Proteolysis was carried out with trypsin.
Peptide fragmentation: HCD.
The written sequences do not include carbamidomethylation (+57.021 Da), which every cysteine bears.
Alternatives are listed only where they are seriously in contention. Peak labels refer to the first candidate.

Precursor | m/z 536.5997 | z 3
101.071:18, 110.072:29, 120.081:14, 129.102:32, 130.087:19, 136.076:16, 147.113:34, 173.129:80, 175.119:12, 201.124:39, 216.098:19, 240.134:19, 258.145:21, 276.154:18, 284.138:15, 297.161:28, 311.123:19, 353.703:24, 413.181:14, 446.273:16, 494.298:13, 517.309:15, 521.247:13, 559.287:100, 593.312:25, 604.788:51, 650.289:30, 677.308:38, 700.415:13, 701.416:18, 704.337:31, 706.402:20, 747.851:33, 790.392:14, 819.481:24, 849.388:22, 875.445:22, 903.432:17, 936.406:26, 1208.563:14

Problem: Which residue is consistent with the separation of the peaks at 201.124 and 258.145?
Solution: Between the peaks lies a gap of 57.021, matching glycine (G), for which the residue mass is 57.021.

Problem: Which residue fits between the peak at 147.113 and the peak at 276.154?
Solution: The observed gap, 129.041, agrees with the residue mass of glutamate (E), 129.043.

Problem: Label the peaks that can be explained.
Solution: 110.072 immonium H, 129.102 y1-H2O, 130.087 y1-NH3, 147.113 y1, 173.129 a2, 201.124 b2, 216.098 int(SGA), 240.134 b3-H2O, 258.145 b3, 276.154 y2, 284.138 int(PW), 413.181 int(PWE), 559.287 y4, 604.788 y11^2, 704.337 y14^2, 747.851 y15^2, 1208.563 y11

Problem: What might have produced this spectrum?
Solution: LSGAAPAHSAADPWEK [0.99]